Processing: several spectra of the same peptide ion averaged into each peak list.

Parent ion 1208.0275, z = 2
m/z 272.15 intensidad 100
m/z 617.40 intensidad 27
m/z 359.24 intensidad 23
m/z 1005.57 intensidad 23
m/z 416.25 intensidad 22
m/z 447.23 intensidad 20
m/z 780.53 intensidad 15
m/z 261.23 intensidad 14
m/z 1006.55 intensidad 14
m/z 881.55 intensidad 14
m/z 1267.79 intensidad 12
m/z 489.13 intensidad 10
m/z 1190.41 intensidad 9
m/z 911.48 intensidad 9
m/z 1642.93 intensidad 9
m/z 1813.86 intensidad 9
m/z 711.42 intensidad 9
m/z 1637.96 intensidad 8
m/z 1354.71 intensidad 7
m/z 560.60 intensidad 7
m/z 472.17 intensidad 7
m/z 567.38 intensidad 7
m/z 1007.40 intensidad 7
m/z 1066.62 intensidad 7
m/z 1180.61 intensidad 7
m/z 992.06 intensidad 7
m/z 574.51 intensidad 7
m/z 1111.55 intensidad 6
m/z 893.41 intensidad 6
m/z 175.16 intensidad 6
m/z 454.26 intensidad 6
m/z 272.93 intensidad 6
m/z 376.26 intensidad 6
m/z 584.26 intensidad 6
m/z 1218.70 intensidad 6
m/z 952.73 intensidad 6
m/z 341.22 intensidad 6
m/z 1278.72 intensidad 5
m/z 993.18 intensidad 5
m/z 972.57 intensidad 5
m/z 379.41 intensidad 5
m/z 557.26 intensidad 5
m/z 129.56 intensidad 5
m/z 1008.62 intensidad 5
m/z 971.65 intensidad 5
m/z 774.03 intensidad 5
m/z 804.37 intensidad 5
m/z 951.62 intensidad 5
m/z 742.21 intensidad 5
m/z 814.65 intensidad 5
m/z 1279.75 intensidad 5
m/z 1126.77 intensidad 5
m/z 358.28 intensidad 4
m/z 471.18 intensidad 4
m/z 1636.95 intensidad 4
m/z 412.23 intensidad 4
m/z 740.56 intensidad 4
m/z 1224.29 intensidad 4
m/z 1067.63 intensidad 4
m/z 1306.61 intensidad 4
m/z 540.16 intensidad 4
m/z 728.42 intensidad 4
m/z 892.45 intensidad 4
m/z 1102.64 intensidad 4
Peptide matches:
  STANDIGNC(+57.02)QSSNGGATYGIADNK 99%
Mods: carbamidomethylation on C9
Chemical formula: C95H151N31O41S
Order not fixed by the main ion series: S1-D5, G7-N8, C9-Q10, G19-I20, N23-K24
Annotated peaks: 617.40 (y6); 359.24 (y3-17); 447.23 (y4); 780.53 (y7); 261.23 (y2); 881.55 (y8); 1267.79 (y13); 489.13 (b5); 1642.93 (y16); 1813.86 (y18); 1354.71 (y14); 472.17 (b5-17); 1066.62 (y11); 1180.61 (y12); 574.51 (a6); 376.26 (y3); 584.26 (b6-18); 952.73 (y9); 358.28 (y3-18); 471.18 (b5-18); 1067.63 (y11+i)

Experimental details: Material from Zea mays was analysed. The spectra were recorded with HCD fragmentation. Fragment m/z values are accurate only to about 0.5.